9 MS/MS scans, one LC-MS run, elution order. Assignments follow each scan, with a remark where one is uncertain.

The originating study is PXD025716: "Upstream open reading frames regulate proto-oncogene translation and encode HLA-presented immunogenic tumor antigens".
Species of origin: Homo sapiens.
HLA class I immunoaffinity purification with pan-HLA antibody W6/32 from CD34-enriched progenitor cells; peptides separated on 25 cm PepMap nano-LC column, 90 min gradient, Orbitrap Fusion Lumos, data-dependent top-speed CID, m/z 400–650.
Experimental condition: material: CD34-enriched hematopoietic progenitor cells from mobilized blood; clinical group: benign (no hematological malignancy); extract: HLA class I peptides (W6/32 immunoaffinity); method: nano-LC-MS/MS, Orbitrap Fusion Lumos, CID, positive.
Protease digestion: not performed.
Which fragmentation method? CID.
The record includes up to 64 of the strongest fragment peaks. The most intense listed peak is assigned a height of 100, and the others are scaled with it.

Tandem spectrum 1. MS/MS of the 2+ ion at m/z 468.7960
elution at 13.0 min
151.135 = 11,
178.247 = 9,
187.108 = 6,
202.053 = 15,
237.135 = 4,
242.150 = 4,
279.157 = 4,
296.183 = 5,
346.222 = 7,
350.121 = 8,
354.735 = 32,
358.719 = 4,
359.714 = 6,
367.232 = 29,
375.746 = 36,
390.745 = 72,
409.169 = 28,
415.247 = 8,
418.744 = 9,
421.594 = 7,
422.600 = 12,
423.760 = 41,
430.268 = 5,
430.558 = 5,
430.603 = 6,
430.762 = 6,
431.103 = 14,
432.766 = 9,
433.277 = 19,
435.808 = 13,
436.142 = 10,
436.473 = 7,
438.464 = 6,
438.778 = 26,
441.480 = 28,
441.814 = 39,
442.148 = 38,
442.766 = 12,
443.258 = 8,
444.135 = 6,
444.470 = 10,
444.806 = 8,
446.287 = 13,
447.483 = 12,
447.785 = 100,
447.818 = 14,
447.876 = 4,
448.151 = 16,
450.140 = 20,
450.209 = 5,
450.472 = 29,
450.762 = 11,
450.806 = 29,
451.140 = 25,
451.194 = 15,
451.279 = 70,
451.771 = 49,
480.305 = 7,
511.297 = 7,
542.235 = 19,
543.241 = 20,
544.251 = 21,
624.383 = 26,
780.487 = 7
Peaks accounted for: 187.108: y2, 511.297: y5, 624.383: y6, 780.487: y7, 390.745: y7^2, 375.746: b6^2, 296.183: b2-17, 480.305: b4-17, 367.232: b6-17^2
Proposed sequence: RRIAPRPA, probability 0.75

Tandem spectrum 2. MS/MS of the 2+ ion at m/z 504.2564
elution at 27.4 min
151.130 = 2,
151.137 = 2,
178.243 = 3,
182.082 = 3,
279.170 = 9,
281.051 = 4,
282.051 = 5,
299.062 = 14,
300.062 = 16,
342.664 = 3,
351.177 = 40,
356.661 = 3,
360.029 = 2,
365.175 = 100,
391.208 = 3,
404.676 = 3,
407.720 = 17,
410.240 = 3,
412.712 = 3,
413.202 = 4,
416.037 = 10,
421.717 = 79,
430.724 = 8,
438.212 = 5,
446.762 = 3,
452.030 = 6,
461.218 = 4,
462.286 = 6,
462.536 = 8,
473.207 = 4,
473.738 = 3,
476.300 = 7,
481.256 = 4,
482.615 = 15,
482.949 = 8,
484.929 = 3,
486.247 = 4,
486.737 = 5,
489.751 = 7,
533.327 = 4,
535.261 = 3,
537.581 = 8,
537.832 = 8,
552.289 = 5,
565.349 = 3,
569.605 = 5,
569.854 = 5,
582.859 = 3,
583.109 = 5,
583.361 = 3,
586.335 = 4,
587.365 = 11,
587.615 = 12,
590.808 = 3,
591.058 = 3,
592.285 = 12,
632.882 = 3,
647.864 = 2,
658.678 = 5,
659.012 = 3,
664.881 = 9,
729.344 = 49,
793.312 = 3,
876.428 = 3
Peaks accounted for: 279.170: y2, 535.261: b4, 592.285: b5, 729.344: b6, 365.175: b6^2, 421.717: b7^2, 356.661: b6-17^2, 412.712: b7-18^2, 413.202: b7-17^2
Proposed sequence: RYTNGHLF, probability 0.75

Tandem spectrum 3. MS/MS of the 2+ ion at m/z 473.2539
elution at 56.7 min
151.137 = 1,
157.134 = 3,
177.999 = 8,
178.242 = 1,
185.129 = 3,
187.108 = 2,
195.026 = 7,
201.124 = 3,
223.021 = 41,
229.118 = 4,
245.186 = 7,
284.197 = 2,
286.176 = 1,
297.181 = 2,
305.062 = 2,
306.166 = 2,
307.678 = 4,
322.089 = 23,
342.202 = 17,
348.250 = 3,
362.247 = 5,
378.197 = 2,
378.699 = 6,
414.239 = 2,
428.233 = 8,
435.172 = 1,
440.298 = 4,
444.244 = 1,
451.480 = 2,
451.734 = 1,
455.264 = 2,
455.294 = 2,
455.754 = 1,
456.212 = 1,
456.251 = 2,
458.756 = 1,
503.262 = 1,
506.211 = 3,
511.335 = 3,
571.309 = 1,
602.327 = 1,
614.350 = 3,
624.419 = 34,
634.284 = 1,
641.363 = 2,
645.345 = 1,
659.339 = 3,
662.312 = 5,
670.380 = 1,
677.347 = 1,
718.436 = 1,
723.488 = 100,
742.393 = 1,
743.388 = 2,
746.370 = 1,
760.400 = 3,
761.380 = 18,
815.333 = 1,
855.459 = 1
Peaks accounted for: 506.211: y5, 662.312: y6, 761.380: y7, 185.129: b2, 284.197: b3, 440.298: b4, 187.108: y2-18, 157.134: a2
Proposed sequence: AIVREGDSV, probability 0.50

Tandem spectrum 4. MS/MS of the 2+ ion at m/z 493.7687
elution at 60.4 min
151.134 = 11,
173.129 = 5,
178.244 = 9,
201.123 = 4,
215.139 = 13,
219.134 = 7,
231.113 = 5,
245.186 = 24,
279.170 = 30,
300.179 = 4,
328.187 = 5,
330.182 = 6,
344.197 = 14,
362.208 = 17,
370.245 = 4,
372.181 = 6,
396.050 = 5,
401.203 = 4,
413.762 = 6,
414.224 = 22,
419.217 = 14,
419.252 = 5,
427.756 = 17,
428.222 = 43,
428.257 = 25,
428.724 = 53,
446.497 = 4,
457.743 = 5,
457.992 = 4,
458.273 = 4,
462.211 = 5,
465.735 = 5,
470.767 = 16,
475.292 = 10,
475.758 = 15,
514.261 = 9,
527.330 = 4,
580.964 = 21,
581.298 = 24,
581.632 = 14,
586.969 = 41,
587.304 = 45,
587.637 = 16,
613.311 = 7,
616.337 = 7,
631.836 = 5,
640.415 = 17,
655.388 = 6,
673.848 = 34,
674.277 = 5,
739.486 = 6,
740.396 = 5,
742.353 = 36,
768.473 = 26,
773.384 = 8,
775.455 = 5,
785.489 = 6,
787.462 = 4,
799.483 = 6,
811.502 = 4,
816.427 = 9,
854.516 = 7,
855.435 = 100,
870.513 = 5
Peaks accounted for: 245.186: y2, 816.427: y7, 613.311: b6, 742.353: b7, 855.435: b8, 428.222: b8^2, 419.217: b8-18^2, 401.203: int(GTEL)
Proposed sequence: GLFHGTELL, probability 0.65

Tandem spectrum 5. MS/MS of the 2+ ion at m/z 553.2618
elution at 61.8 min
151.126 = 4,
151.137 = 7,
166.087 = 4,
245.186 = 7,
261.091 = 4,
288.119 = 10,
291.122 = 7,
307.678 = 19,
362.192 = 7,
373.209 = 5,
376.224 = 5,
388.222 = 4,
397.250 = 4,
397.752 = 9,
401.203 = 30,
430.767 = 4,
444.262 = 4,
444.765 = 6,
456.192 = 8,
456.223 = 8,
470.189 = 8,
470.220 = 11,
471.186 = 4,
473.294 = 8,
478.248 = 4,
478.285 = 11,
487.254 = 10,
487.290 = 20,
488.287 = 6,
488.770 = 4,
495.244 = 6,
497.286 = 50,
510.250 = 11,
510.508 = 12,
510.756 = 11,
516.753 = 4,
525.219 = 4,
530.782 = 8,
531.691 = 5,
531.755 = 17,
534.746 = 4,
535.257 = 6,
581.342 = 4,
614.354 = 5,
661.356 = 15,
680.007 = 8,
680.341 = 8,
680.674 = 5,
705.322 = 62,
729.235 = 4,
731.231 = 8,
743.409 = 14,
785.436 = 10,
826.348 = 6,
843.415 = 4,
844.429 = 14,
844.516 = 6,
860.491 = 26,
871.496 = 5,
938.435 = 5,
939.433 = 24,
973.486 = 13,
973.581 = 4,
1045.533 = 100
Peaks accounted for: 166.087: y1, 705.322: y7, 288.119: b3, 401.203: b4, 373.209: a4
Proposed sequence: SEALPGDNVGF, probability 0.40

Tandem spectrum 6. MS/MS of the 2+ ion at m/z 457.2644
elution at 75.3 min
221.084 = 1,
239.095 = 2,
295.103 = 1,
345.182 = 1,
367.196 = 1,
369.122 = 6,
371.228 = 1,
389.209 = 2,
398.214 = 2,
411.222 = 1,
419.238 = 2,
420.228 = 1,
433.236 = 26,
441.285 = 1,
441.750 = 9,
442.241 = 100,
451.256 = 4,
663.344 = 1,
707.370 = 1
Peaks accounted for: no ion series assigned
Proposed sequence: no confident match

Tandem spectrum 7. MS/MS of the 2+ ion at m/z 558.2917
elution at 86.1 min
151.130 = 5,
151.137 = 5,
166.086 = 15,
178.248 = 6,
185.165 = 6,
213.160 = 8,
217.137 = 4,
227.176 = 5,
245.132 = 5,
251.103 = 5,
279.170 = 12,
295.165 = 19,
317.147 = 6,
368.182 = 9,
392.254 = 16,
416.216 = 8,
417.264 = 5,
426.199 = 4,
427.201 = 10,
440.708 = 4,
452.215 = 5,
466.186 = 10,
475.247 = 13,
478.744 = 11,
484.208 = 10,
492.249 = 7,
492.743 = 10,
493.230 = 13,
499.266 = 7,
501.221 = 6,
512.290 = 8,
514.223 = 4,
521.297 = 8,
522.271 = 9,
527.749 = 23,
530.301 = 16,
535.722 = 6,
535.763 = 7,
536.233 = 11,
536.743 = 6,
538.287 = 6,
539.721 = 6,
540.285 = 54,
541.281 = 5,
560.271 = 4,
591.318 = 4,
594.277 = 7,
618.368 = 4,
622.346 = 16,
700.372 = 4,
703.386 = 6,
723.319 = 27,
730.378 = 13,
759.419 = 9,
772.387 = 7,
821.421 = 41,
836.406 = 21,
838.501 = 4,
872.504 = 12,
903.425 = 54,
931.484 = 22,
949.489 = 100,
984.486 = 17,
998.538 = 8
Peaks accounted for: 295.165: y2, 759.419: y6, 821.421: b7, 984.486: b8
Proposed sequence: IENFLGFYL, probability 0.40; else LVMAYGTTIF, probability 0.10
More than one peptide fits the precursor and some of the fragments.
Probably co-isolated: SYIETELIF (2+, m/z 557.79): 166.086: y1, 251.103: b2, 279.170: y2, 392.254: y3, 493.230: b4, 521.297: y4, 594.277: b5, 622.346: y5, 723.319: b6, 836.406: b7, 949.489: b8

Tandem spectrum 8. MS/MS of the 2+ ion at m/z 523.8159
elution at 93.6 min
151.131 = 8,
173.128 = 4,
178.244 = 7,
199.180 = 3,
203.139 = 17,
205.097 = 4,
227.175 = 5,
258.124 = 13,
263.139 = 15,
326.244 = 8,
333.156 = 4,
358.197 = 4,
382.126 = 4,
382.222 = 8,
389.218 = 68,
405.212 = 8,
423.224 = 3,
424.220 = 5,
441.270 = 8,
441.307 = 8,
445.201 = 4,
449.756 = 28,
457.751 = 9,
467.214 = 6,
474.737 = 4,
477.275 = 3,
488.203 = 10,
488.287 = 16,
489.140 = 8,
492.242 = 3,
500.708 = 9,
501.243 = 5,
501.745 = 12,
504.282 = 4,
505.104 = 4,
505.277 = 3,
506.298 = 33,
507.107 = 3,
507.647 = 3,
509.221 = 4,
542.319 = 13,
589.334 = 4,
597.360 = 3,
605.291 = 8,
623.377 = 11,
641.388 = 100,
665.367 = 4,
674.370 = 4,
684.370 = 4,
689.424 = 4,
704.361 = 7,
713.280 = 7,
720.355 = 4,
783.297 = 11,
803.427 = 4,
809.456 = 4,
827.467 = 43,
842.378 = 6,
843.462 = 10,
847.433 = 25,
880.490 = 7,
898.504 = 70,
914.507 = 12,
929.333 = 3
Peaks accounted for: no ion series assigned
Proposed sequence: not identified

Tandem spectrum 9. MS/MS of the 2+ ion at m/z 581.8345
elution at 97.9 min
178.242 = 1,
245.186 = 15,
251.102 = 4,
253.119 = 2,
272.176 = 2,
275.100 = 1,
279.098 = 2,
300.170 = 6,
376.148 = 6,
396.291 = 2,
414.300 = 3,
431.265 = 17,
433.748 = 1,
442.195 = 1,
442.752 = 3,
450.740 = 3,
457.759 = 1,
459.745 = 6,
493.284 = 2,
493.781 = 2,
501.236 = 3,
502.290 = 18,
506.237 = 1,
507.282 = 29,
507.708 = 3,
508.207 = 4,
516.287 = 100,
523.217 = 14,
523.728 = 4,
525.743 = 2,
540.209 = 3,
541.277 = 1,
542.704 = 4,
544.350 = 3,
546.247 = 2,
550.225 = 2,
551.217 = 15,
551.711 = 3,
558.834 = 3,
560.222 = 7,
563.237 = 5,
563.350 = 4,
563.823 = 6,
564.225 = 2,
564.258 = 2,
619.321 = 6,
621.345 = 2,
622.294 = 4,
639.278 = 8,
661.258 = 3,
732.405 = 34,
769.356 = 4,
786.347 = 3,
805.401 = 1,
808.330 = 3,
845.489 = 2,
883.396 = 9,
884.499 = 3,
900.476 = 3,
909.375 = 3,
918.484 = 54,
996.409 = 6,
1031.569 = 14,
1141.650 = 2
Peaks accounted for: no ion series assigned
Proposed sequence: no confident match
Part of the spectrum fits: SRFDLLWLI (2+, m/z 581.83): 245.186: y2, 431.265: y3, 506.237: b4, 544.350: y4, 619.321: b5, 732.405: b6, 918.484: b7, 1031.569: b8